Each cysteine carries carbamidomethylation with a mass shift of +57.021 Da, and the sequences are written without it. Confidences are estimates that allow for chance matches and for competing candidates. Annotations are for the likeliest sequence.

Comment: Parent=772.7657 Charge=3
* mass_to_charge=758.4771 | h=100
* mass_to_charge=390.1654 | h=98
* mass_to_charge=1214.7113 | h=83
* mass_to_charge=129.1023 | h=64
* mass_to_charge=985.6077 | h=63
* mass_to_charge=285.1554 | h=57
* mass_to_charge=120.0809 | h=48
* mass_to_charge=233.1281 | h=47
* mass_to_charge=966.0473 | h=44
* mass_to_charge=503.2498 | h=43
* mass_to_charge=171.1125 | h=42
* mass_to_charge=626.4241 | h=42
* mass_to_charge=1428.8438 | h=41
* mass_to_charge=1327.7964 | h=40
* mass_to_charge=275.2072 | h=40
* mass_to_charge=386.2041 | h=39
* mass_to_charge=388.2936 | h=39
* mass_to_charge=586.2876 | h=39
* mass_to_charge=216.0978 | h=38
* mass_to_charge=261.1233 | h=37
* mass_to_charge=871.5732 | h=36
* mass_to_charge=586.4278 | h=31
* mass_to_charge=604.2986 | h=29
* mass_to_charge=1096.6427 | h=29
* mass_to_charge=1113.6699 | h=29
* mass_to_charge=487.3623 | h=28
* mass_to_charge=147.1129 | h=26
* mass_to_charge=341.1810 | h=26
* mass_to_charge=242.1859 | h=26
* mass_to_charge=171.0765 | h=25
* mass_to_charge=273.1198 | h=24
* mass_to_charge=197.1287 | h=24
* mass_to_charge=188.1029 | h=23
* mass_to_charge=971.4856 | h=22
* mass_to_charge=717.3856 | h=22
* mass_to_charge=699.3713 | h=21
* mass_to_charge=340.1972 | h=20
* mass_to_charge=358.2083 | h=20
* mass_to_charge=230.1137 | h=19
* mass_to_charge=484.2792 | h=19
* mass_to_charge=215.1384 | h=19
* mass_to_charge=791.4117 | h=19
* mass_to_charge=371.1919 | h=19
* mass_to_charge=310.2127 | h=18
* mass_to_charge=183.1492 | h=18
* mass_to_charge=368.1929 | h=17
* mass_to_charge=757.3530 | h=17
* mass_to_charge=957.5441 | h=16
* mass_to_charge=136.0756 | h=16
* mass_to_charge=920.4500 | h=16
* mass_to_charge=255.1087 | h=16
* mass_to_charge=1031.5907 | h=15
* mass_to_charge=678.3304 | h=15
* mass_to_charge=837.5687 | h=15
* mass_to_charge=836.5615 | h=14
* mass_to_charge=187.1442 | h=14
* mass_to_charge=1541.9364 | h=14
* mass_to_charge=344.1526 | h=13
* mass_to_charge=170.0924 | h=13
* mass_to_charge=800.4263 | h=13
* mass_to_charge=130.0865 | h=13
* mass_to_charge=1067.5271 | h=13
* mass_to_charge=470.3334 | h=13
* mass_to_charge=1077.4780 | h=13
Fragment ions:
y1	147.11
y2	275.21
y3	388.29
y4	487.36
y5	586.43
y7	758.48
y8	871.57
y9	985.61
y10	1113.67
y11	1214.71
y12	1327.80
y13	1428.84
y14	1541.94
y17 2+	966.05
b2	171.11
b3	285.16
b4	386.20
y1-H2O	129.10
y1-NH3	130.09
y4-NH3	470.33
y10-NH3	1096.64
y17-NH3 2+	957.54
b4-H2O	368.19
b7-H2O	757.35
b9-H2O	971.49
a4	358.21
int(LT-CO)	187.14
int(NT-CO)	188.10
int(LT-H2O)	197.13
int(LT)	215.14
int(NT)	216.10
int(TQ)	230.11
int(PY-CO)	233.13
int(LK)	242.19
int(GNT-H2O)	255.11
int(PY)	261.12
int(GNT)	273.12
int(GDVV)	371.19
int(PYE)	390.17
int(PYEL)	503.25
int(PYELT)	604.30
int(PYELTL)	717.39
imm Y	136.08
Peptide: LGNTPYELTLTQNLGDVVLKK
Reliability: secure, 99%
Also possible: none
Mods: none; Theoretical neutral mass: 2315.2737 Da; Explained intensity: 77%; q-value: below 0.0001; From protein: Membrane protein insertase YidC (yidC, A0AAI8MNE4); Residues: 192-212; Organism: Helicobacter cinaedi; Precursor neutral mass: 2315.275 Da

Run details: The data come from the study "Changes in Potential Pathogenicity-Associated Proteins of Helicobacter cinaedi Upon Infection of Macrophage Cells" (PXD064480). Organism: Helicobacter cinaedi CCUG 18818 = ATCC BAA-847. Sample conditions: strain: ATCC BAA-847. enzyme=trypsin. Instrument for these spectra: Q Exactive HF.